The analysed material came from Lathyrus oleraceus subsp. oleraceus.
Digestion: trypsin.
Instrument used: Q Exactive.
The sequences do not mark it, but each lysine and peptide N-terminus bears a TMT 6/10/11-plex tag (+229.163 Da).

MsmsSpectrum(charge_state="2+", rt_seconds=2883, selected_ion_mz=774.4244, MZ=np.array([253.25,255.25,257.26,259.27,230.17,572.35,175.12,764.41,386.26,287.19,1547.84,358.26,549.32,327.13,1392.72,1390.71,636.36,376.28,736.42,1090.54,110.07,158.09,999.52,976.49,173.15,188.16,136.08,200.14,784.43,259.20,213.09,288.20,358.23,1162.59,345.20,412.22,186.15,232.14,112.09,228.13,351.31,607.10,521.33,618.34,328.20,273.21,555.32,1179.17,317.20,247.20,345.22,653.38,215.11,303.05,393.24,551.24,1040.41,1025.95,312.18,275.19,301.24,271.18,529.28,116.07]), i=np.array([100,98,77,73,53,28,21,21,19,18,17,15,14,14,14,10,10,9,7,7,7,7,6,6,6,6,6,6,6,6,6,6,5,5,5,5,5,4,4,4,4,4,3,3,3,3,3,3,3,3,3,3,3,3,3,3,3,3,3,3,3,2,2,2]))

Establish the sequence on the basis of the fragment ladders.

A neutral mass of 1546.834 Da follows from the precursor at m/z 774.4244 with charge 2+.

y ladder, read from the C-terminal end, beginning with water plus a proton (19.018):
y1 175.12: +156.10 = R
y2 232.14: +57.02 = G
y3 345.22: +113.08 = L/I
y5 572.35: +227.13 = a gap, perhaps A + R, or L/I + N, or Q + V
y7 784.43: +212.08 = a gap, perhaps D + P
y9 999.52: +215.09 = a gap, perhaps N + T, or Q + S
y10 1162.59: +163.07 = Y
Taking the last y ion from MH+ leaves 385.25 = a gap, perhaps R, or G + V, after taking off the terminal +229.16

b ions in order from the N-terminus, measured from a proton (1.007):
b1 287.19: +286.18 = G with the terminal +229.16
b2 386.26: +99.07 = V
b3 549.32: +163.06 = Y
b4 636.36: +87.04 = S
b5 764.41: +128.05 = Q
b7 976.49: +212.08 = a gap, perhaps D + P
b8 1090.54: +114.05 = N

Joining the ladders at b 1090.54 and y 345.22: 113.09 = L/I

The steps fix GVYSQ<gap 212.08>NLLGR, where a mass stands for residues that they leave open. Mass does not tell L from I, so L stands for either.

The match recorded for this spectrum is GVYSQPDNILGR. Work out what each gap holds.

PD accounts for the 212.08 gap (calc. 212.080).
Total: 1546.831 Da calculated, 1546.834 Da from the precursor.

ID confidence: 0.99
Peaks accounted for:
175.12  y1
232.14  y2
345.22  y3
572.35  y5
784.43  y7
999.52  y9
1162.59  y10
287.19  b1
386.26  b2
549.32  b3
636.36  b4
764.41  b5
976.49  b7
1090.54  b8
158.09  y1-17
215.11  y2-17
328.20  y3-17
555.32  y5-17
618.34  b4-18
259.20  a1
358.26  a2
521.33  a3
736.42  a5
1547.84  precursor
327.13  internal-PDN
112.09  immonium R-17
136.08  immonium Y
230.17  cleaved tag